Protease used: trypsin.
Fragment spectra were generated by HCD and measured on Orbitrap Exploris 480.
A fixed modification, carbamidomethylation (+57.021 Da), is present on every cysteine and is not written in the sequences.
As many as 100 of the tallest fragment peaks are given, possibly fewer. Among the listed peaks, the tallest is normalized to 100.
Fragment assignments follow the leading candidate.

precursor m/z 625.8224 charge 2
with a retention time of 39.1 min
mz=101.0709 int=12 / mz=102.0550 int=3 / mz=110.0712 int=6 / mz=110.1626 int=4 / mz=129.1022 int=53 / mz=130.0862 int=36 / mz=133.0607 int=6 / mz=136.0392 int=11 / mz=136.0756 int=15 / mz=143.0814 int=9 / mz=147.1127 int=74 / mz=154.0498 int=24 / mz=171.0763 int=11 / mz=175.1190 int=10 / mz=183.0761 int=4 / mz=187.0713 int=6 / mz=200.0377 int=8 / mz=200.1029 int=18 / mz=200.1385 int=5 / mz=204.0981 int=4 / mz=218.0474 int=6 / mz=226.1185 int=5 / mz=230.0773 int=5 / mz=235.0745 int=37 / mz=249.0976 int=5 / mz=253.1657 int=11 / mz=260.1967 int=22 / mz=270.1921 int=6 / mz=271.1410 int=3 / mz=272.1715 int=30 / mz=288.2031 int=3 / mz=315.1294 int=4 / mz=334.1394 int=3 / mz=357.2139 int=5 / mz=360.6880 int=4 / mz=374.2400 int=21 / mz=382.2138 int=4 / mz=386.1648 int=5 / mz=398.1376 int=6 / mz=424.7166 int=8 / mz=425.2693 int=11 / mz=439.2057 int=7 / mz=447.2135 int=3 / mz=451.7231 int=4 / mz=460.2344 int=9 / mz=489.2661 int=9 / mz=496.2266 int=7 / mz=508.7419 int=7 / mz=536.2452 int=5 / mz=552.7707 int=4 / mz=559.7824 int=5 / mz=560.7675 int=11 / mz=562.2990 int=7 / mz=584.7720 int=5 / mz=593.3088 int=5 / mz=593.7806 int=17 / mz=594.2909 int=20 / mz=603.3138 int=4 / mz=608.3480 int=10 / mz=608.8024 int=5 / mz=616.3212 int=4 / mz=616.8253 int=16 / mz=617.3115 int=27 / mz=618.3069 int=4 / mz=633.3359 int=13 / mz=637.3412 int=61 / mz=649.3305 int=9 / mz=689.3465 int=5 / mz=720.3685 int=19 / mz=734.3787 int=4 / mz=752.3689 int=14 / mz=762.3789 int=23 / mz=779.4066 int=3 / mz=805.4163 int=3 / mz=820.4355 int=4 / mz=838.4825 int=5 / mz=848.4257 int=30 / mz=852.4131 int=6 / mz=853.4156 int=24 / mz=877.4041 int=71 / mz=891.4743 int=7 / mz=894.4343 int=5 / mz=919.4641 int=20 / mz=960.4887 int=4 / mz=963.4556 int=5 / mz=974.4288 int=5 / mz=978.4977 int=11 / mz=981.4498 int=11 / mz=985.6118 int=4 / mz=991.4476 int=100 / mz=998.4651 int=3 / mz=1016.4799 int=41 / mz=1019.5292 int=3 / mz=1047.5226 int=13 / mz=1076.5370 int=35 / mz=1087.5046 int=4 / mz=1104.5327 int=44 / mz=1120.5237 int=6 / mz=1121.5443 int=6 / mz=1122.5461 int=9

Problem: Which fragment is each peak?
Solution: 147.1127 y1, 260.1967 y2, 374.2400 y3, 489.2661 y4, 618.3069 y5, 689.3465 y6, 852.4131 y7, 981.4498 y8, 270.1921 b2, 562.2990 b4, 633.3359 b5, 762.3789 b6, 877.4041 b7, 439.2057 b7²⁺, 991.4476 b8, 496.2266 b8²⁺, 1104.5327 b9, 552.7707 b9²⁺, 129.1022 y1-H2O, 130.0862 y1-NH3, 357.2139 y3-NH3, 1120.5237 y9-NH3, 560.7675 y9-NH3²⁺, 253.1657 b2-NH3, 974.4288 b8-NH3, 1087.5046 b9-NH3, 734.3787 a6, 963.4556 a8, 1076.5370 a9, 617.3115 precursor-NH3²⁺, 230.0773 internal DN, 102.0550 imm(E), 136.0756 imm(Y)

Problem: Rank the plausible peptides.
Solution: LREYAEDNLK - 99%
Probable co-eluting peptide: SM[Oxidation]YTDPDHLR, 2+, precursor 625.78. Ions: 175.1190 y1, 235.0745 b2, 288.2031 y2, 398.1376 b3, 637.3412 y5, 752.3689 y6, 853.4156 y7, 1016.4799 y8